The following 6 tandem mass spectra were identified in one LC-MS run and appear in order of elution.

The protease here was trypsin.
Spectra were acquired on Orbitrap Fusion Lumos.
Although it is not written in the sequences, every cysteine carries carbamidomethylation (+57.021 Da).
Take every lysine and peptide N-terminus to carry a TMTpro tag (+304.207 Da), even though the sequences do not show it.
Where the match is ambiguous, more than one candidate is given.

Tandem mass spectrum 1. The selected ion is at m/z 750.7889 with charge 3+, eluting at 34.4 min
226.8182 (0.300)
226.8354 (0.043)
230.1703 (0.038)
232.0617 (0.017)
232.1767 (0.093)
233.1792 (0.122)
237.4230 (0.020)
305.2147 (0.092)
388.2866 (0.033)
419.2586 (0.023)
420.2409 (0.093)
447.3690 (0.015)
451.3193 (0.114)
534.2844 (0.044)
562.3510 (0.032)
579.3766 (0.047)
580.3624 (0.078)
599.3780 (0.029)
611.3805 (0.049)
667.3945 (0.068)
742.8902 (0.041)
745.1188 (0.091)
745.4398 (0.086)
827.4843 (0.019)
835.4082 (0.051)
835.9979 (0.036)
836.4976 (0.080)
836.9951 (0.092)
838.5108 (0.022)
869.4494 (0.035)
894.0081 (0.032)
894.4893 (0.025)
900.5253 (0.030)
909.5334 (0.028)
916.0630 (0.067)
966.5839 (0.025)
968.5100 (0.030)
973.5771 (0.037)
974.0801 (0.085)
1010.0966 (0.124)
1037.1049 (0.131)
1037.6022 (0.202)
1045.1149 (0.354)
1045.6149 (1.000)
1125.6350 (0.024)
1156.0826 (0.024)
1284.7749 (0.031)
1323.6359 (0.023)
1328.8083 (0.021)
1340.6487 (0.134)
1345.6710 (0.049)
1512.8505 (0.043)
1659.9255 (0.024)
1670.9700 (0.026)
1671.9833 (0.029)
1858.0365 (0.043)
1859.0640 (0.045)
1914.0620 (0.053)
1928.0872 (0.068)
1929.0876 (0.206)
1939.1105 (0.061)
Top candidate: DKNSGKEQK
Confidence in the match: 0.90
PTMs: only the fixed ones
Neutral mass: 2249.345 Da
Labelled peaks:
451.3193 y1
420.2409 b1
305.2147 whole tag
836.9951 b7^2 M+1
745.1188 prec-NH3^3
836.4976 b7^2
916.0630 y8^2
579.3766 y2
562.3510 y2-NH3
1284.7749 y6
900.5253 b8^2
1671.9833 b7
599.3780 y5^2
966.5839 b3
827.4843 b7-H2O^2

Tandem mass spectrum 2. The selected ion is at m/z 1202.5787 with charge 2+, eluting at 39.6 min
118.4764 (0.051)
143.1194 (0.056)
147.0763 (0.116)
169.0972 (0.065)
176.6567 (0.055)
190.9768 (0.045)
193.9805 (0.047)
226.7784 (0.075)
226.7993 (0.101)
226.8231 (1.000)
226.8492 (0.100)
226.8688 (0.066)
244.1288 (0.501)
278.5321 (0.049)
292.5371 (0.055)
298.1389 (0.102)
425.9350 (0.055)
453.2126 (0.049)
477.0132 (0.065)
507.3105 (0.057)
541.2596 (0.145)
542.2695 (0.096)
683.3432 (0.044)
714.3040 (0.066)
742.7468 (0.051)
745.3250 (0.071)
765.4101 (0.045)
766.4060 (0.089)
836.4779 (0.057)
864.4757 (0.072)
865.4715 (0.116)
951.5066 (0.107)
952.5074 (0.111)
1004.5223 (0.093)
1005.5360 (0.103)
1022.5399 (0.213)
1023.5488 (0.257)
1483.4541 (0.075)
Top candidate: TTSGNVSAPAQSSQDGAPAEPQ
Confidence in the match: 0.90
PTMs: only the fixed ones
Neutral mass: 2403.143 Da
Labelled peaks:
244.1288 y2
1023.5488 b8 M+1
1022.5399 b8
541.2596 y5
147.0763 y1
952.5074 b7 M+1
951.5066 b7
298.1389 internal PAE
1004.5223 b8-H2O
864.4757 b6
507.3105 b2
836.4779 a6
765.4101 b5

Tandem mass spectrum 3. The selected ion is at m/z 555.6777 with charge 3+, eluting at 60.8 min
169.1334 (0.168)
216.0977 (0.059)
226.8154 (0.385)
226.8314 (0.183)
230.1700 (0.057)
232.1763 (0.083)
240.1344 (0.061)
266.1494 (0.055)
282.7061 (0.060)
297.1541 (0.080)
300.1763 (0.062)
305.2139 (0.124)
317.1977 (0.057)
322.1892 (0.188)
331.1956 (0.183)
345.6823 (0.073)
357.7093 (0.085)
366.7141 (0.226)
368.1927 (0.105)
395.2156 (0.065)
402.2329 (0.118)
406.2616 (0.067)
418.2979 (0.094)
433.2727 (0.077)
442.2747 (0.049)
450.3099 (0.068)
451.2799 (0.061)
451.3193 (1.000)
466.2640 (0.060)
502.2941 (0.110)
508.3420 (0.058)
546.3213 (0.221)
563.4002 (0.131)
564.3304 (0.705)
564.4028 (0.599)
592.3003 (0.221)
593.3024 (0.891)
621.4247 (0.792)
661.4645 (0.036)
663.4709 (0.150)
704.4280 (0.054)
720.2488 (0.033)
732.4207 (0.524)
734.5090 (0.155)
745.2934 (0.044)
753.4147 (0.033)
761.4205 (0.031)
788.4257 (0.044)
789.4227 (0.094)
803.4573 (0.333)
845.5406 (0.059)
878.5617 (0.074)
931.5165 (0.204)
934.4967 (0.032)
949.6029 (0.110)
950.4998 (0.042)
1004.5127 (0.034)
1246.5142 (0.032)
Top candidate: TGTPAAQIGLK
Confidence in the match: 0.99
PTMs: only the fixed ones
Neutral mass: 1664.011 Da
Labelled peaks:
451.3193 y1
621.4247 y3
564.3304 b3
564.4028 y2
732.4207 b5
803.4573 b6
546.3213 b3-H2O
931.5165 b7
734.5090 y4
305.2139 whole tag
368.1927 internal PAAQ
406.2616 b1
240.1344 internal PAA
282.7061 y2^2
845.5406 y5-NH3
704.4280 a5
Probably co-isolated: AGCPVSQVLK, charge 3, m/z 556.33; its peaks: b2 433.2727, b3 593.3024, y3 663.4709, b5 789.4227, y5 878.5617, b7 1004.5127

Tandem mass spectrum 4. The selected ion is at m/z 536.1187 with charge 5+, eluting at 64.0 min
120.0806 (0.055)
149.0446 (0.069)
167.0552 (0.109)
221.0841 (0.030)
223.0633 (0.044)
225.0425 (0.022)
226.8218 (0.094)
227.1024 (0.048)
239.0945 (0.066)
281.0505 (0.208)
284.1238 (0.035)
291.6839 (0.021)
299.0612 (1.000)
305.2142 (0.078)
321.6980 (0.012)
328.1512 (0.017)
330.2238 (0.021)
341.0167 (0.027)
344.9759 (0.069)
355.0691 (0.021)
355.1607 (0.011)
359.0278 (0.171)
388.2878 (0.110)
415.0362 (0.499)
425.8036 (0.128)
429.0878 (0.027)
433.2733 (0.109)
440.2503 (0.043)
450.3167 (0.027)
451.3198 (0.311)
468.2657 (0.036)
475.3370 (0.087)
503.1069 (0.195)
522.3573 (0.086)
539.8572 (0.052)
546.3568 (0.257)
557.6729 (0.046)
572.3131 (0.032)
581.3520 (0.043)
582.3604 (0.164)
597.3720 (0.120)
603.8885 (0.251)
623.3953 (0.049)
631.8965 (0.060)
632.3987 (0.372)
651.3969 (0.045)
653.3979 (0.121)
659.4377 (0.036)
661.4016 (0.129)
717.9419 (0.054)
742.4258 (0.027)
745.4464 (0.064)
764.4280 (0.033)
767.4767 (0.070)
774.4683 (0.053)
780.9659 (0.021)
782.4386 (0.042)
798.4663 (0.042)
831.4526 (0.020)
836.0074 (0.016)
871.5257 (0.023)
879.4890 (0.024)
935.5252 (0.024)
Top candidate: IKVEDQLVHAHFEAK
Confidence in the match: 0.99
PTMs: only the fixed ones
Neutral mass: 2675.557 Da
Labelled peaks:
451.3198 y1
661.4016 b6^2
425.8036 b2^2
597.3720 b5^2
475.3370 b3^2
522.3573 y2
305.2142 whole tag
767.4767 b8^2
120.0806 imm(F)
717.9419 b7^2
539.8572 b4^2
557.6729 b9^3
651.3969 y3
581.3520 b10^3
798.4663 y4
468.2657 y5^2
572.3131 y7^2
742.4258 y10^2
935.5252 y5
871.5257 b10^2
836.0074 b9^2
Probably co-isolated: GALLDKGPEAMK, charge 4, m/z 536.32; its peaks: b2 433.2733, b3 546.3568, y2 582.3604, y3 653.3979, b4 659.4377, b5 774.4683, y4 782.4386, y5 879.4890

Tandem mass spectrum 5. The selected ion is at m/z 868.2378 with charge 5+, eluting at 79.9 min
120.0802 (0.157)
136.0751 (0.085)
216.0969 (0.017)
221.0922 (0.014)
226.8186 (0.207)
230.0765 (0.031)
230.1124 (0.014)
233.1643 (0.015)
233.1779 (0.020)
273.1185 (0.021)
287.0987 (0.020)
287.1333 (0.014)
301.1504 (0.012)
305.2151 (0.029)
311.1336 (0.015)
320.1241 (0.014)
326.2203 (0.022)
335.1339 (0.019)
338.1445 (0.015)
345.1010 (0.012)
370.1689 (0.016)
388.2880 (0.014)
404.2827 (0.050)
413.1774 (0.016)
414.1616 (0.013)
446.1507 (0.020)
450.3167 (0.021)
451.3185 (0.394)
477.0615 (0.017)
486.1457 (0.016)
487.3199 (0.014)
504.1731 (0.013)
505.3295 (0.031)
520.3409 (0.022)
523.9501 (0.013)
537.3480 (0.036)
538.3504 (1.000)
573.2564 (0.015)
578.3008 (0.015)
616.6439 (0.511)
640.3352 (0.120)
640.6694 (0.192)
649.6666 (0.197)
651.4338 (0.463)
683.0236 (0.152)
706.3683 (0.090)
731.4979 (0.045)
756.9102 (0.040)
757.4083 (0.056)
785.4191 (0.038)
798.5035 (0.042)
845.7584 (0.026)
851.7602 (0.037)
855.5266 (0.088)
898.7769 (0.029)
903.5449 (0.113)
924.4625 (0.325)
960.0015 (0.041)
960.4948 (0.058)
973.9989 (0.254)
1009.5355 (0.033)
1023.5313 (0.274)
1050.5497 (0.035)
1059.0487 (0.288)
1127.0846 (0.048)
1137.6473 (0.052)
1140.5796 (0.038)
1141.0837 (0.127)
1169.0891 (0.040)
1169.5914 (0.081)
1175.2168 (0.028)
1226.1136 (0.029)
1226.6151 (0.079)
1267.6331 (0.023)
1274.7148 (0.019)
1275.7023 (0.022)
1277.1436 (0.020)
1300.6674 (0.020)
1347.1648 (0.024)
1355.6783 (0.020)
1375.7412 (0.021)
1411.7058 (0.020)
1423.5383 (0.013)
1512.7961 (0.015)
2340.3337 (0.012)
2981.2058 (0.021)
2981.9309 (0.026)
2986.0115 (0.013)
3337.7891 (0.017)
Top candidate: VTLLGDYAHTHGYDVVAYGNTGTQAQTDNDGFLSK
Confidence in the match: 0.99
PTMs: only the fixed ones
Neutral mass: 4336.153 Da
Labelled peaks:
538.3504 y2
616.6439 b14^3
651.4338 y3
451.3185 y1
924.4625 b14^2
1059.0487 b17^2
1023.5313 b16^2
973.9989 b15^2
649.6666 b15^3
120.0802 imm(F)
903.5449 b6
706.3683 b17^3
855.5266 y5
136.0751 imm(Y)
1169.5914 b19^2 M+1
1226.6151 b20^2 M+1
757.4083 b11^2 M+1
1137.6473 b8
404.2827 b1
731.4979 b4
798.5035 y4
756.9102 b11^2
1169.0891 b19^2
1140.5796 b18^2
785.4191 b12^2
505.3295 b2
230.0765 internal DN
305.2151 whole tag
1226.1136 b20^2
1347.1648 b23-NH3^2
1267.6331 b21-H2O^2
326.2203 y3^2
520.3409 y2-H2O
273.1185 internal GNT
1375.7412 b10
1300.6674 y9
446.1507 internal TDND
1411.7058 y10-NH3
1355.6783 b23^2
287.0987 internal NDG
335.1339 internal YGN
1274.7148 b9
216.0969 internal NT
1512.7961 b11
578.3008 b13^3
487.3199 b2-H2O
221.0922 internal GY
287.1333 internal GTQ
230.1124 internal TQ
320.1241 internal DGF
523.9501 b12^3
301.1504 internal TQA
345.1010 internal DND

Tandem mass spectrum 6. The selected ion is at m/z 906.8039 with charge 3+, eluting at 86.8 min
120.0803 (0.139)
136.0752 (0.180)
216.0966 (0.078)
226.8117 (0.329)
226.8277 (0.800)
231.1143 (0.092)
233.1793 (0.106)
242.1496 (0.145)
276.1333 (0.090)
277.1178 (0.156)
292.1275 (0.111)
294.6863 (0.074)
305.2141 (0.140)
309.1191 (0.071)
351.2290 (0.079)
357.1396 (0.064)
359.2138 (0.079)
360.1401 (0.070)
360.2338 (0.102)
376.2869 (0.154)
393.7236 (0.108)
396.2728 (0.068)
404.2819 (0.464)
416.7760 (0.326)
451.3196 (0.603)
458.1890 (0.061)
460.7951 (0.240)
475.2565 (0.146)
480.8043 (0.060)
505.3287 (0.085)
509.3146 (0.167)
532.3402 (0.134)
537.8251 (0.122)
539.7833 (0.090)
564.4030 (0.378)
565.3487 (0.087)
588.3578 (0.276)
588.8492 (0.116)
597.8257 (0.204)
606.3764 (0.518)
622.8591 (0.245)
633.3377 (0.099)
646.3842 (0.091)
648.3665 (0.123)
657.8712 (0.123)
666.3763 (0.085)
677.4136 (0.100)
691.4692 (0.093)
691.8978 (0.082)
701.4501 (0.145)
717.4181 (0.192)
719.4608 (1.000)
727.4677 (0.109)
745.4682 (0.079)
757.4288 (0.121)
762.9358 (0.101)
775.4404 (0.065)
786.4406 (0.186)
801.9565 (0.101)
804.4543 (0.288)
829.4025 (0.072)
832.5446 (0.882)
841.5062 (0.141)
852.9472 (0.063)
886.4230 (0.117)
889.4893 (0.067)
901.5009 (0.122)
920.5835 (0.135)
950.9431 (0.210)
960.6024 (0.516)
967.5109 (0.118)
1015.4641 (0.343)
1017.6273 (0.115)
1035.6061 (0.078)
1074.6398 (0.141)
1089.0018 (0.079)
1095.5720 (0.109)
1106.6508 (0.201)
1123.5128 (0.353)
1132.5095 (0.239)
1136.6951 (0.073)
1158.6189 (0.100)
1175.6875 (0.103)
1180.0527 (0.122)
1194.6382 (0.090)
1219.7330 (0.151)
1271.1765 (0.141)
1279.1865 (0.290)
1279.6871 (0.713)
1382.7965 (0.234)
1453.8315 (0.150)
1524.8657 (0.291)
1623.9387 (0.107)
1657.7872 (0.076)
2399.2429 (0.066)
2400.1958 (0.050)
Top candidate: VTTIIQGGTSSVTALTGSTEESQF
Confidence in the match: 0.90
PTMs: only the fixed ones
Neutral mass: 2717.390 Da
Labelled peaks:
719.4608 b4
832.5446 b5
606.3764 b3
960.6024 b6
404.2819 b1
277.1178 y2-NH3
376.2869 a1
701.4501 b4-H2O
1074.6398 b8
305.2141 whole tag
120.0803 imm(F)
1017.6273 b7
1175.6875 b9
691.4692 a4
276.1333 y2-H2O
505.3287 b2
216.0966 internal GGT
360.1401 internal TEE